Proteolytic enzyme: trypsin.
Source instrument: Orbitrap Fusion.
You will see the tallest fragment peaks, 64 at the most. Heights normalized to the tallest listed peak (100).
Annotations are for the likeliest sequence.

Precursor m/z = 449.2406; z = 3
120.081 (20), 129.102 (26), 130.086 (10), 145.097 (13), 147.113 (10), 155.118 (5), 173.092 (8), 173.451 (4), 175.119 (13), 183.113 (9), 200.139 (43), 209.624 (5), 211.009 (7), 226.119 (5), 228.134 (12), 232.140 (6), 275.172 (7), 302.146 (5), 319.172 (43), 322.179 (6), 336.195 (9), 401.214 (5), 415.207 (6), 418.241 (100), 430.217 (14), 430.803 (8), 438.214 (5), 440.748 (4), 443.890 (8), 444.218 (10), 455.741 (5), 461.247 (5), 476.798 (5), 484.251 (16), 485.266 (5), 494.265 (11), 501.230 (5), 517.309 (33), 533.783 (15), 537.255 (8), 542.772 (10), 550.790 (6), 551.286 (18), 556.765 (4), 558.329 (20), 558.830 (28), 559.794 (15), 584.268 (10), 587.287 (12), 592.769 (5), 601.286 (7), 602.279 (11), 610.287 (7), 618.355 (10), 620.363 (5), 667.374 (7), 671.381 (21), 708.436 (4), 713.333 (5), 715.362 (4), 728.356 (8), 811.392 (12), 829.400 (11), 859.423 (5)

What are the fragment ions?
175.119 y1 +R | 232.140 y2 +G | 319.172 y3 +S | 418.241 y4 +V | 209.624 y4++ | 517.309 y5 +V | 618.355 y6 +T | 559.794 y10++ | 228.134 b2 +NI | 728.356 b6 | 829.400 b7 +T | 415.207 b7++ | 302.146 y3-NH3 | 401.214 y4-NH3 | 550.790 y10-H2O++ | 811.392 b7-H2O | 200.139 a2 | 501.230 int. KEQD

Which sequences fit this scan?
1. NIKEQDTVVSGR, probability 0.99

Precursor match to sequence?
The error is +0.2 ppm, given a calculated m/z of 449.2405.

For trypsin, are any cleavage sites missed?
No cut occurred after K3, so the count is 1.

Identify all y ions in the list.
y1, y2, y3, y4, y5, y6 and y10.

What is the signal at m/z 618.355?
You are looking at y6 at m/z 618.355, which corresponds to the last 6 residues (TVVSGR), charge 1+.